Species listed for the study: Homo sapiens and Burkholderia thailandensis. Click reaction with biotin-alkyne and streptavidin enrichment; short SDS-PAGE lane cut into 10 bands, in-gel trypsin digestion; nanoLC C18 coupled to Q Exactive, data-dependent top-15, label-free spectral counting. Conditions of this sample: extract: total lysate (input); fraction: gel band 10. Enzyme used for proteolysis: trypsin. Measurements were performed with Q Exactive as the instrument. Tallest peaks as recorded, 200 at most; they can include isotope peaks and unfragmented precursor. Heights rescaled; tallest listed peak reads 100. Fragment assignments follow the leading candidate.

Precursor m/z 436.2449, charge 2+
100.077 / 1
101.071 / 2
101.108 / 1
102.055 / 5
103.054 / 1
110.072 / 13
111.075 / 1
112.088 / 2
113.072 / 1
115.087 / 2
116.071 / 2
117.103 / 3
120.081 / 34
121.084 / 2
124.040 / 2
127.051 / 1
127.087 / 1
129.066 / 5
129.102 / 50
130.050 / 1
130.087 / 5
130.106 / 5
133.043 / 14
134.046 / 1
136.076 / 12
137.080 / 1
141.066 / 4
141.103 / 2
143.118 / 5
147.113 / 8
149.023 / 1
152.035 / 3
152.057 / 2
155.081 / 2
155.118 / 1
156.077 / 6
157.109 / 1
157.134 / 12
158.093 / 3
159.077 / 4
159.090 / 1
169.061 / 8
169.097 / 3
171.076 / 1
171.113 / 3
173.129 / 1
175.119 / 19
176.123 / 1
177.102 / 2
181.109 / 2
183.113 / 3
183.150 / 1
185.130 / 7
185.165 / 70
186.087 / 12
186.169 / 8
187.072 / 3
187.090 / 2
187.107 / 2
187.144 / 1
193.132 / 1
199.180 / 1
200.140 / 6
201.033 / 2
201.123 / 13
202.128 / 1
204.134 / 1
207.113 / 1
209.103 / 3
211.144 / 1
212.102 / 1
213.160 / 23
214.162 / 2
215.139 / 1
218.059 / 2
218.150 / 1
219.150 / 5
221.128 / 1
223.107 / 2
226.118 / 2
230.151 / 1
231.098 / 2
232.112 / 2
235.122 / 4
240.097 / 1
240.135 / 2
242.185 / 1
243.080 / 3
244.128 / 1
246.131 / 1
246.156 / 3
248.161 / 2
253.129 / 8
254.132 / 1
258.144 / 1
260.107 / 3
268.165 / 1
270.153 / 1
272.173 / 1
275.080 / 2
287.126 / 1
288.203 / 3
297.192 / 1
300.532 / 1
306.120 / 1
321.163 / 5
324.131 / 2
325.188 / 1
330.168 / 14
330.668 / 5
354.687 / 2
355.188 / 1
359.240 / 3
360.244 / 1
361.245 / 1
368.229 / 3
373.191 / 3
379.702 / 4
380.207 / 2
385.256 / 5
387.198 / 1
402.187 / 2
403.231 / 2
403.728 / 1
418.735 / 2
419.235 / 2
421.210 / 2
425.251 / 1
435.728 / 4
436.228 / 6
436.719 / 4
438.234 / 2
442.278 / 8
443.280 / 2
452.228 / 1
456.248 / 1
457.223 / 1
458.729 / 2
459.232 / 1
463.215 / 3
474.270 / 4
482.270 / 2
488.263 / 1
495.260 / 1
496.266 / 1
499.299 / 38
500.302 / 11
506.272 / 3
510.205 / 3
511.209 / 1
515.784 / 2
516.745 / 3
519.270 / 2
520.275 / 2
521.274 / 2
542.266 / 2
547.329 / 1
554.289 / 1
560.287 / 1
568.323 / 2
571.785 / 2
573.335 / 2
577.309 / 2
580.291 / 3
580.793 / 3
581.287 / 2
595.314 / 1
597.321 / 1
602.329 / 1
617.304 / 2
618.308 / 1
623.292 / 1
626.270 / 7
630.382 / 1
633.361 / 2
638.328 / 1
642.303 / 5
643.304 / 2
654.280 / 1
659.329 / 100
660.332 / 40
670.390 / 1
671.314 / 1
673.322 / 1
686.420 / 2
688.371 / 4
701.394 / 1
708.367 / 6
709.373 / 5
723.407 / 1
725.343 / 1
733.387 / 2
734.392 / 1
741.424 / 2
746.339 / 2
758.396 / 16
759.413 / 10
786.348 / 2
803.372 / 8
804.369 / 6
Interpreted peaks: 175.119 y1; 288.203 y2; 385.256 y3; 442.278 y4; 499.299 y5; 659.329 y6; 330.168 y6^2; 758.396 y7; 379.702 y7^2; 213.160 b2; 373.191 b3; 157.109 y1-H2O; 158.093 y1-NH3; 368.229 y3-NH3; 425.251 y4-NH3; 482.270 y5-NH3; 642.303 y6-NH3; 185.165 a2; 127.087 internal GP-CO; 155.081 internal GP; 183.150 internal PL-CO; 211.144 internal PL; 212.102 internal GGP; 218.059 internal C[+57.0215]G; 232.112 internal VC[+57.0215]-CO; 260.107 internal VC[+57.0215]; 268.165 internal GPL; 275.080 internal C[+57.0215]GG; 325.188 internal GGPL; 112.088 imm(R-NH3); 133.043 imm(C(cam)); 134.046 imm(C(cam))+i; 176.123 y1+i; 186.169 a2+i; 214.162 b2+i; 330.668 y6^2+i; 380.207 y7^2+i; 443.280 y4+i; 500.302 y5+i; 643.304 y6-NH3+i; 660.332 y6+i
First choice: IVC[+57.0215]GGPLR
Confidence in the match: very strong
PTMs: carbamidomethylation on C3
Formula: C37H66N12O10S
Precursor mass error: +0.8 ppm
Bonds covered: 7 of 7
Protein match: Ribonuclease family protein (C7S16_2159, A0AAW9D6T9)
Position in protein: 116-123
Observed mass: 870.475 Da
Residues the ladder does not order: none